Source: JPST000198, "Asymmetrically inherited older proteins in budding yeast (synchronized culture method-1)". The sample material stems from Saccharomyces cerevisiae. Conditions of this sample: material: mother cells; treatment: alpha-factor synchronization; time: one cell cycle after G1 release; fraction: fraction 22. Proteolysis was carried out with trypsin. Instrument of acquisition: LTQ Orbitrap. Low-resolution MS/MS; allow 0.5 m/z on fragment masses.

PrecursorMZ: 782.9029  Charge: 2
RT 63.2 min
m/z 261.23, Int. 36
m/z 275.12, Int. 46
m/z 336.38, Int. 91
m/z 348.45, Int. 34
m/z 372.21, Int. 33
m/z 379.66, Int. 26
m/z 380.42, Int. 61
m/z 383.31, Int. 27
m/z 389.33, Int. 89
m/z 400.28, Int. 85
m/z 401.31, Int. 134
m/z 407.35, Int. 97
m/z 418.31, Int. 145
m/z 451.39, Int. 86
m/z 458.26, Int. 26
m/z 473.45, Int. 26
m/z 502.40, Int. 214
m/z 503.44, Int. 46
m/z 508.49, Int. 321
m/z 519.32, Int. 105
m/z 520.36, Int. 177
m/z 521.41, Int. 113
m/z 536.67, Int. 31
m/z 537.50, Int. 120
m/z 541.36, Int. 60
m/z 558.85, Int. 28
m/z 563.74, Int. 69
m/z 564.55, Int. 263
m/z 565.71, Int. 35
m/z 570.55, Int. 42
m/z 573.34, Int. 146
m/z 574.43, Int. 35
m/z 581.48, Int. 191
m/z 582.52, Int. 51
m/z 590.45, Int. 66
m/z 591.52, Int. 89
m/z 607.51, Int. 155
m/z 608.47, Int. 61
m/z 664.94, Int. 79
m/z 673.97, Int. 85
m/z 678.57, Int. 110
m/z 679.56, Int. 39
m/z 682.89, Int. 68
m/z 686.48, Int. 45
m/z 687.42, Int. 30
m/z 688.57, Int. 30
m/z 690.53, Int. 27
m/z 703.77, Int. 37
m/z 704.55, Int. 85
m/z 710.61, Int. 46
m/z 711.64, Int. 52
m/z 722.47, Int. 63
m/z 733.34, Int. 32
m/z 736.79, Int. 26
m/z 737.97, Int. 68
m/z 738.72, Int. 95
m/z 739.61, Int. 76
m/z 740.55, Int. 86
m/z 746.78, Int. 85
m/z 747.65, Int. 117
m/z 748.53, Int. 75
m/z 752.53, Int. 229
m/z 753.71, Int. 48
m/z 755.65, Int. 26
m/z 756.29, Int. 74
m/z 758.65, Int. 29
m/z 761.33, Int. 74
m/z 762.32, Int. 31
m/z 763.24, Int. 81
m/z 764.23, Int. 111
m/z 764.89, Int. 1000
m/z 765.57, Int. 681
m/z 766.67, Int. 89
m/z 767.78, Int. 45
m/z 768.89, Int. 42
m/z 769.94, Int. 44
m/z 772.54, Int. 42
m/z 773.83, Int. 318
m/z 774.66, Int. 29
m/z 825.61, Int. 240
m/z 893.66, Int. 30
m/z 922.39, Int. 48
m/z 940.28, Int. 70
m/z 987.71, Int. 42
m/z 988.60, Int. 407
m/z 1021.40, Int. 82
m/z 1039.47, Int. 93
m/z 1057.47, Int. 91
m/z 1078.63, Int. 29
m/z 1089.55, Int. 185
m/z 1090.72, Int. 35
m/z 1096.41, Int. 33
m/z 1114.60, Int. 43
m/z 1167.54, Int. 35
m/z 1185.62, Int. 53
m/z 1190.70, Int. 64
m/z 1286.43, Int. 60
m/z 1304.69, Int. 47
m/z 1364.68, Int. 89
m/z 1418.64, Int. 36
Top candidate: VTSSTTYSMVGALNK[+6.0201]
Match probability: 99%
Not ruled out: none found
Modified residues: a heavy SILAC label on K15
Elemental formula: C60[13C]6H111N17O24S
Calculated monoisotopic mass: 1563.7910 Da
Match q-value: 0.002
Neutral mass: 1563.791 Da
Residues whose order the peaks leave open: V1-T2, S8-M9, L13-K15
Peak assignments: y3 (380.42), y4 (451.39), b5-18 (458.26), y5 (508.49), y6-17 (590.45), y6 (607.51), y6 iso1 (608.47), y13-18^2 (673.97), b7-18 (722.47), b7 (740.55), precursor-18^2 (773.83), y8 (825.61), y9 (988.60), b10 (1057.47), y10 (1089.55), y10 iso1 (1090.72), b11 (1114.60), b12 (1185.62), y11 (1190.70), y13 (1364.68)